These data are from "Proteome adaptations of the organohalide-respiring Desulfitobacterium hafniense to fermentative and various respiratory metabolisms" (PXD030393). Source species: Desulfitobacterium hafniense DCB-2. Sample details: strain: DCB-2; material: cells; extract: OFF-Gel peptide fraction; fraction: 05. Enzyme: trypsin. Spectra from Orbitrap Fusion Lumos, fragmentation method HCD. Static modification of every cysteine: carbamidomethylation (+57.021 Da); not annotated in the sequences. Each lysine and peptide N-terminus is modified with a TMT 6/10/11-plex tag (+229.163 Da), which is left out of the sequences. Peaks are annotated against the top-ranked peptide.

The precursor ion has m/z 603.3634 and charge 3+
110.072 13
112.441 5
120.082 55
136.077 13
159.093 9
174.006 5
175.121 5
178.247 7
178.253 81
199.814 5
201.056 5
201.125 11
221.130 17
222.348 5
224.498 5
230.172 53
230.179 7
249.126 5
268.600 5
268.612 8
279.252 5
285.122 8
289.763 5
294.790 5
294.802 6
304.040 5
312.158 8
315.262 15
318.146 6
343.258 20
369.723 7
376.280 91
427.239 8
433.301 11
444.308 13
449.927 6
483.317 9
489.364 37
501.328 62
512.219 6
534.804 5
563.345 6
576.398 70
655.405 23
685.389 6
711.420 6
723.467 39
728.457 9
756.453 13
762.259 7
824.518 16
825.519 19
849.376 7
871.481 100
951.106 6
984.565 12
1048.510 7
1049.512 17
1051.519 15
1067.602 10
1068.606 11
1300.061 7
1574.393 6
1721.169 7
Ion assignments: imm(F) at 120.08 | int. SI at 201.13 | int. TF-28 at 221.13 | intact tag at 230.17 | int. TF at 249.13 | a1 at 315.26 | b1 at 343.26 | y1 at 376.28 | b2 at 444.31 | b3-18 at 483.32 | y2 at 489.36 | b3 at 501.33 | y3 at 576.40 | b5 at 655.41 | y4 at 723.47 | a6 at 728.46 | b6 at 756.45 | y5 at 824.52 | b7 at 871.48 | b8 at 984.57 | b9-18 at 1067.60 | b9-18 isotope at 1068.61
Peptide call: ITGPGTDLTFSIK [0.99]
Calculated monoisotopic mass: 1807.0497 Da
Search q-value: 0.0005
From protein: Putative aminopeptidase (Dhaf_2391, B8FTI6)
Protein's organism: Desulfitobacterium hafniense
Order not shown by the fragments: P4-G5